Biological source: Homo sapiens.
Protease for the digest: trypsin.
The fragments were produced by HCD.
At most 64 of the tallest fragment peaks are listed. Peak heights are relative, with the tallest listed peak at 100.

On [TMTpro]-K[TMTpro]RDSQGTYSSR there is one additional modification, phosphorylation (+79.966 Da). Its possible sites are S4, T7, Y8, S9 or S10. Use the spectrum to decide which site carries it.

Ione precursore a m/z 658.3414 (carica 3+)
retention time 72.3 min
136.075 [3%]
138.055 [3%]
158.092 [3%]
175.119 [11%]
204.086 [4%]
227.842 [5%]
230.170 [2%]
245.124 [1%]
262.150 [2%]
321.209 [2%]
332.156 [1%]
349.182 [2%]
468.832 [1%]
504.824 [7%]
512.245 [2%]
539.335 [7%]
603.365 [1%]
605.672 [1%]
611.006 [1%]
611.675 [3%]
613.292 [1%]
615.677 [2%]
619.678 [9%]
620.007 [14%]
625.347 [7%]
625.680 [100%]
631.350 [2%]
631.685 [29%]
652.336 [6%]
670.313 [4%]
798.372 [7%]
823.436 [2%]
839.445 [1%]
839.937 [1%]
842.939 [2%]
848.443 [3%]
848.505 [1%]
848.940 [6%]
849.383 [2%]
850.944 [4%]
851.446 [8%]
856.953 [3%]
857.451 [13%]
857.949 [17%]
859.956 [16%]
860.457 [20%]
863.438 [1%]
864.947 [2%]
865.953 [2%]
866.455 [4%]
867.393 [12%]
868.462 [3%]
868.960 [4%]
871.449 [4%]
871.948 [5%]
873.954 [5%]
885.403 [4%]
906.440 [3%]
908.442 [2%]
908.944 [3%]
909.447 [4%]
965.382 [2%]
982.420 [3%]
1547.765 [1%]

The evidence from y5 at 613.292, y6 at 670.313 and y7 at 798.372 fits S4 and not T7. S4 fits y4 at 512.245, y6 at 670.313 and y7 at 798.372; the alternative, Y8, fails to. The ions y3 at 349.182, y6 at 670.313 and y7 at 798.372 fit S4 and not S9. The peptide is [TMTpro]-K[TMTpro]RDS[Phospho]QGTYSSR; the site is S4.

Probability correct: 99%
What each peak is:
mz,ion
136.075,Y immonium
158.092,y1-NH3
175.119,y1
245.124,y2-NH3
262.150,y2
332.156,y3-NH3
349.182,y3
504.824,b3²⁺
512.245,y4
539.335,b4-H3PO4²⁺
603.365,b5-H3PO4²⁺
613.292,y5
625.680,precursor-H3PO4³⁺
652.336,precursor-H2O³⁺
670.313,y6
798.372,y7
867.393,y8-H3PO4
982.420,y9-H3PO4